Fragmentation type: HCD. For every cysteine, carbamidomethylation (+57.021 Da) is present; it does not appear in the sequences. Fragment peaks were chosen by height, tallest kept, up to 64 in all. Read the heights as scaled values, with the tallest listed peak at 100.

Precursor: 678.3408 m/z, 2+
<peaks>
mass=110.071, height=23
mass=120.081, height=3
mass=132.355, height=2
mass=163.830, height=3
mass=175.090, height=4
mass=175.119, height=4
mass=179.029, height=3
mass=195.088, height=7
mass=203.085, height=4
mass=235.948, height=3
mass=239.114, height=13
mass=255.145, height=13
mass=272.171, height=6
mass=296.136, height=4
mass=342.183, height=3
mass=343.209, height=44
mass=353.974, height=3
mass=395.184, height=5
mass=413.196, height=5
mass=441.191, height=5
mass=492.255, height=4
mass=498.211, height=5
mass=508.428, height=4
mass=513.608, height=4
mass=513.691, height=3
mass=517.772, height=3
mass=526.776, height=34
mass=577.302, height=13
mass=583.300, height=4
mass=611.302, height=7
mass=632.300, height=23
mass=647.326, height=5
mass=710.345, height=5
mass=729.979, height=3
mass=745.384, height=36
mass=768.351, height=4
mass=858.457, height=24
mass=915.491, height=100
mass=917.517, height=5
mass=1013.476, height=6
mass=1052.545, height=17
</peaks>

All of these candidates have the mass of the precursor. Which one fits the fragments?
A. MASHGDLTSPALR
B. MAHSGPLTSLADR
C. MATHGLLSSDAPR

Best fit: C
The counts of b and y ions that match are 3 for A, 3 for B and 15 for C.

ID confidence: 99%
Fragment matches:
| m/z | ion |
|---|---|
| 175.119 | y1 |
| 272.171 | y2 |
| 343.209 | y3 |
| 632.300 | y6 |
| 745.384 | y7 |
| 858.457 | y8 |
| 915.491 | y9 |
| 1052.545 | y10 |
| 526.776 | y10++ |
| 577.302 | y11++ |
| 203.085 | b2 |
| 441.191 | b4 |
| 498.211 | b5 |
| 611.302 | b6 |
| 1013.476 | b10 |
| 255.145 | y2-NH3 |
| 517.772 | y10-H2O++ |
| 175.090 | a2 |
| 413.196 | a4 |
| 583.300 | a6 |
| 195.088 | int HG |
| 239.114 | int TH |
| 296.136 | int THG |
| 110.071 | imm H |